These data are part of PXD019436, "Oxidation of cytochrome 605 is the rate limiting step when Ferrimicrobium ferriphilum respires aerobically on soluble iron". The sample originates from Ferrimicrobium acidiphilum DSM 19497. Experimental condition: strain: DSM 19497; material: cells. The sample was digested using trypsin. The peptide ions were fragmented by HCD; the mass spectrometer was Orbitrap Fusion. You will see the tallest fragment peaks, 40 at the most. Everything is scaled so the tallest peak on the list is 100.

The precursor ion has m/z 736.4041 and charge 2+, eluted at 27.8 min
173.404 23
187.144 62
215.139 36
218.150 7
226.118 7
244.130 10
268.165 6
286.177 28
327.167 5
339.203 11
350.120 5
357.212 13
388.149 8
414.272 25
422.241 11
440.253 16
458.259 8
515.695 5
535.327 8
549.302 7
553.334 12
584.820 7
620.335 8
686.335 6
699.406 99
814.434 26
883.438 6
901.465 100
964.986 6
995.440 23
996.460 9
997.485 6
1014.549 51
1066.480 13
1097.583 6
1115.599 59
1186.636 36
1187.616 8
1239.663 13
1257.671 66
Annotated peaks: 218.150 [y(2) +AK], 414.272 [y(4) +PV], 699.406 [y(7) +PTS], 814.434 [y(8) +D], 901.465 [y(9) +S], 1014.549 [y(10) +L], 1115.599 [y(11) +T], 1186.636 [y(12) +A], 1257.671 [y(13) +A], 215.139 [b(2) +TI], 286.177 [b(3) +A], 357.212 [b(4) +A], 458.259 [b(5) +T], 1097.583 [y(11)-H2O], 549.302 [y(11)-H2O++], 584.820 [y(12)-H2O++], 1239.663 [y(13)-H2O], 620.335 [y(13)-H2O++], 268.165 [b(3)-H2O], 339.203 [b(4)-H2O], 440.253 [b(5)-H2O], 553.334 [b(6)-H2O], 187.144 [a(2)], 226.118 [internal AAT-H2O], 244.130 [internal AAT]
Best candidate: TIAATLSDPTSPVAK, probability 99%
Mods: none
Chemical formula: C64H110N16O23
Monoisotopic mass: 1470.7930 Da
Mass error: +0.5 ppm
Intensity explained: 83%
Bond coverage: 9 of 14